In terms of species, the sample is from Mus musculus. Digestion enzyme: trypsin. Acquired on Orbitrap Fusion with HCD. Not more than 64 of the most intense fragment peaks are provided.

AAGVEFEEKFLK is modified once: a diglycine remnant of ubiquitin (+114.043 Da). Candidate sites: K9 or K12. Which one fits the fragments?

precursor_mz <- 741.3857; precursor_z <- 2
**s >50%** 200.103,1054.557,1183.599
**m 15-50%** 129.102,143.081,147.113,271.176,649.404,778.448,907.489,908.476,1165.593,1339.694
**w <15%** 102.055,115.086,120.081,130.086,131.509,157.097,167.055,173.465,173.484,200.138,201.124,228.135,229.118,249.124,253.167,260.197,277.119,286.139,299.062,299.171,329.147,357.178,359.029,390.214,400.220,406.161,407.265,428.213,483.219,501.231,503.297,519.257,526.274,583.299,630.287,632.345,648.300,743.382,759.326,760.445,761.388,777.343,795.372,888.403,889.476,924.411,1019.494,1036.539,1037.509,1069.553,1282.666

The fragment evidence, y1 at 147.113, y2 at 260.197 and y3 at 407.265, agrees with K9 but not with K12. The modification is located at K9, i.e. AAGVEFEEK(gg)FLK.

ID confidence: very high, 99%
Identified fragments:
| m/z | ion |
|---|---|
| 147.113 | y1 |
| 260.197 | y2 |
| 407.265 | y3 |
| 649.404 | y4 |
| 778.448 | y5 |
| 907.489 | y6 |
| 1054.557 | y7 |
| 1183.599 | y8 |
| 1282.666 | y9 |
| 1339.694 | y10 |
| 143.081 | b2 |
| 200.103 | b3 |
| 299.171 | b4 |
| 428.213 | b5 |
| 129.102 | y1-H2O |
| 130.086 | y1-NH3 |
| 889.476 | y6-H2O |
| 1036.539 | y7-H2O |
| 1165.593 | y8-H2O |
| 583.299 | y8-H2O 2+ |
| 115.086 | a2 |
| 271.176 | a4 |
| 400.220 | a5 |
| 157.097 | int GV |
| 201.124 | int VE-CO |
| 228.135 | int AGV |
| 229.118 | int VE |
| 249.124 | int EF-CO |
| 277.119 | int EF |
| 286.139 | int GVE |
| 357.178 | int AGVE |
| 390.214 | int K(gg)F |
| 406.161 | int EFE |
| 483.219 | int EEK(gg)-H2O |
| 501.231 | int EEK(gg) |
| 503.297 | int K(gg)FL |
| 519.257 | int EK(gg)F |
| 648.300 | int FEEK(gg) |
| 102.055 | imm E |
| 120.081 | imm F |